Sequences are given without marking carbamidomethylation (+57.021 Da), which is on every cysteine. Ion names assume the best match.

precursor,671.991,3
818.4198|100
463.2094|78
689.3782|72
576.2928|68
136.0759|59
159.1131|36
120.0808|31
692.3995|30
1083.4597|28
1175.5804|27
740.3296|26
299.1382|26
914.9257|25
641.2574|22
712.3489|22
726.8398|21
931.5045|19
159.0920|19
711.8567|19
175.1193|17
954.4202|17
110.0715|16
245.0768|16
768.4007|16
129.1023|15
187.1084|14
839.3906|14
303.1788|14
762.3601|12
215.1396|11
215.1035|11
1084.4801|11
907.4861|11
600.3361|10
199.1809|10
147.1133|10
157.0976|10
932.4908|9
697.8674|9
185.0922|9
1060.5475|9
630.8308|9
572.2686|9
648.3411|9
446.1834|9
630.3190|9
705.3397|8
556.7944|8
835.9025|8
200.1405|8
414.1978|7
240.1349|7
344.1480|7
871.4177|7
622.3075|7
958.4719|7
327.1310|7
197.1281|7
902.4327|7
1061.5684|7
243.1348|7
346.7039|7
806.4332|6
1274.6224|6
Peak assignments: 175.1193 (y1) | 303.1788 (y2) | 463.2094 (y3) | 576.2928 (y4) | 689.3782 (y5) | 818.4198 (y6) | 931.5045 (y7) | 1060.5475 (y8) | 1175.5804 (y9) | 327.1310 (b2) | 641.2574 (b6) | 740.3296 (b7) | 839.3906 (b8) | 954.4202 (b9) | 1083.4597 (b10) | 446.1834 (y3-NH3) | 835.9025 (y15-NH3++) | 299.1382 (a2) | 187.1084 (internal VD-CO) | 215.1035 (internal VD) | 215.1396 (internal EI-CO) | 243.1348 (internal EI) | 245.0768 (internal DE) | 344.1480 (internal VDE) | 136.0759 (imm. Y)
Likeliest peptide: YYGGAEVVDEIELLCQR
Estimated probability: 99%
PTMs: only the fixed ones
Calculated monoisotopic mass: 2012.9513 Da
Explained intensity: 58%
Backbone bonds with an ion: 12 of 16
Precursor neutral mass: 2012.951 Da
Order not fixed by the main ion series: G3-E6

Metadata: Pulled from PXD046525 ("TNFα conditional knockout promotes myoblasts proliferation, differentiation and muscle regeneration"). Derived from Mus musculus. The sample: material: primary myoblasts; genotype: floxed control (Tnf flox); time: 2 days differentiation; extract: cytoplasmic protein fraction. The protein sample was treated with trypsin for digestion. Acquired on Orbitrap Exploris 480 with HCD.